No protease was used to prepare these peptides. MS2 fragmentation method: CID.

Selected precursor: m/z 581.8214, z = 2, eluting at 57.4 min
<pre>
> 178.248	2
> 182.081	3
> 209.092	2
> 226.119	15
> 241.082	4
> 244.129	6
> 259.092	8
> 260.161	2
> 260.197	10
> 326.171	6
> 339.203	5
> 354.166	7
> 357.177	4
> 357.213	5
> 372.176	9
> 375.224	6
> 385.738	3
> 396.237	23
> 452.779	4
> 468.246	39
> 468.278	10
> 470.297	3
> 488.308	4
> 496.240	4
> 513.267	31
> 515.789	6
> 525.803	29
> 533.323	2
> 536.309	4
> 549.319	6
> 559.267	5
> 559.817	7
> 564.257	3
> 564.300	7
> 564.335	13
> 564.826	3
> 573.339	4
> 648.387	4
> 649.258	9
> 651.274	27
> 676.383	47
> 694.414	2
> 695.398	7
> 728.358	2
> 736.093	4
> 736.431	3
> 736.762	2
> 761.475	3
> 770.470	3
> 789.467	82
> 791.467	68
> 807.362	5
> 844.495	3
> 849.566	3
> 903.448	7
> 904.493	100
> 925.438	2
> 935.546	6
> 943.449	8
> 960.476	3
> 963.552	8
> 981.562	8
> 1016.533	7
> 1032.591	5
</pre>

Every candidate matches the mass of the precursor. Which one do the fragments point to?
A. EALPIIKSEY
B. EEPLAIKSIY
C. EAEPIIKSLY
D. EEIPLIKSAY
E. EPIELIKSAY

(D)
Matched b and y ion counts: 2 for A, 5 for B, 2 for C, 10 for D and 5 for E.

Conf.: almost certain
Ion assignments: 791.467 (y7), 468.246 (y4), 396.237 (y7^2), 372.176 (b3), 963.552 (b9-H2O), 981.562 (b9), 259.092 (b2), 695.398 (b6), 564.300 (b5-H2O), 354.166 (b3-H2O), 241.082 (b2-H2O), 452.779 (y8^2), 182.081 (y1), 694.414 (y6)